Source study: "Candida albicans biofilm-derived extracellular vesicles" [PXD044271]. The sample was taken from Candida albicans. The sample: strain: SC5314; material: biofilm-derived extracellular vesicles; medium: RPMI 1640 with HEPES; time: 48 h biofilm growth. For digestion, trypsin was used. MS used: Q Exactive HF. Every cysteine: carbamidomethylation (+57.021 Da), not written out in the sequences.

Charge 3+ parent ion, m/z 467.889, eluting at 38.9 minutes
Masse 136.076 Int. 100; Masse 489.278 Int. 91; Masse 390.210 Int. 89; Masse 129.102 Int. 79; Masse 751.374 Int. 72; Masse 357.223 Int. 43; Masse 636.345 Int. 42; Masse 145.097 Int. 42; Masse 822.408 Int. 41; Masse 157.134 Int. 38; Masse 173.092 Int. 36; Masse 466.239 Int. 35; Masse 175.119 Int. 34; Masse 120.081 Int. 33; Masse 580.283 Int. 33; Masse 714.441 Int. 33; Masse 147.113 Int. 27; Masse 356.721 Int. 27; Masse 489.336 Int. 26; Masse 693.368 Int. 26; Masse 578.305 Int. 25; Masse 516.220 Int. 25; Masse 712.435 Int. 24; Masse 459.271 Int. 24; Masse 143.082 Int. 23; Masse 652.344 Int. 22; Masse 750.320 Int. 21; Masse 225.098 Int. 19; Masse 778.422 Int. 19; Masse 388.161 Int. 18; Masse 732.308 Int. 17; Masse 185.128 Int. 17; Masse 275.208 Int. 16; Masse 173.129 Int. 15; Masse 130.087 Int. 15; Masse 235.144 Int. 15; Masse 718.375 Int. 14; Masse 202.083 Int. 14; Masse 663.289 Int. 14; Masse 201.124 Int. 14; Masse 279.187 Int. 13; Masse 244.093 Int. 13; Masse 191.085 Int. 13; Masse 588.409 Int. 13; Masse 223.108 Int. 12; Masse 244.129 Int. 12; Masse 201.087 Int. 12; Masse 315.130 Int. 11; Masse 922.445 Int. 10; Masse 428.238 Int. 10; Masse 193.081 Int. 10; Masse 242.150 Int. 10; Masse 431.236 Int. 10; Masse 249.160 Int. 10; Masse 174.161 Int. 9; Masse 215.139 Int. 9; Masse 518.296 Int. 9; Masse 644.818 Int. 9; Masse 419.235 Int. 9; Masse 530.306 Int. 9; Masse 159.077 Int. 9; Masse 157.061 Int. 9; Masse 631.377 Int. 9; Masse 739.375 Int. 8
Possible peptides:
- SHYAGFSYVTNR (99%)
Elemental formula: C63H88N18O19
Theoretical neutral mass: 1400.6473 Da
Explained intensity: 34%
Bond coverage: 8 of 11
Protein match: Asm3p (ASM3, Q5ABD3)
Protein positions: 437-448
Species: Candida albicans
Precursor neutral mass: 1400.645 Da
Order not shown by the fragments: S1-H2, A4-G5, T10-N11
Ions assigned: 175.119: y1 +R, 390.210: y3 +TN, 489.278: y4 +V, 652.344: y5 +Y, 739.375: y6 +S, 225.098: b2 +SH, 388.161: b3 +Y, 516.220: b5 +AG, 663.289: b6 +F, 750.320: b7 +S, 580.283: y10-H2O(2+), 732.308: b7-H2O, 120.081: immonium F, 136.076: immonium Y